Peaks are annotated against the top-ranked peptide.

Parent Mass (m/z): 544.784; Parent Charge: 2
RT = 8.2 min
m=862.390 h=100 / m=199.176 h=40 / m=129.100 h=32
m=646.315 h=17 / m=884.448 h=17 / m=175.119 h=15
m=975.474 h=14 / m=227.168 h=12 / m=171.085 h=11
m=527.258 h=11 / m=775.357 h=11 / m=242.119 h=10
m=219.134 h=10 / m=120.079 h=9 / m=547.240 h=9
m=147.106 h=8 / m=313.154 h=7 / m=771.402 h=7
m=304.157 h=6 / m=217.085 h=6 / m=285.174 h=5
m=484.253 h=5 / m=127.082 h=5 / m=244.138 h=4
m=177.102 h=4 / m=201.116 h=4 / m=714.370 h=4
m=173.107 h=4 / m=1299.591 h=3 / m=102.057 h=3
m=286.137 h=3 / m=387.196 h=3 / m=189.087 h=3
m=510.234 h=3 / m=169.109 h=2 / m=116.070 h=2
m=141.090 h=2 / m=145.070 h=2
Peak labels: 102.057 imm. E; 175.119 y1+; 646.315 y5+; 775.357 y6+; 862.390 y7+; 975.474 y8+
Potential peptides: {"LLSEVNEER": "99%"}
Formula: C45H77N13O18
Matched intensity: 39%
Stretches of unproven order: V5-E8

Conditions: The enzyme used for digestion was trypsin.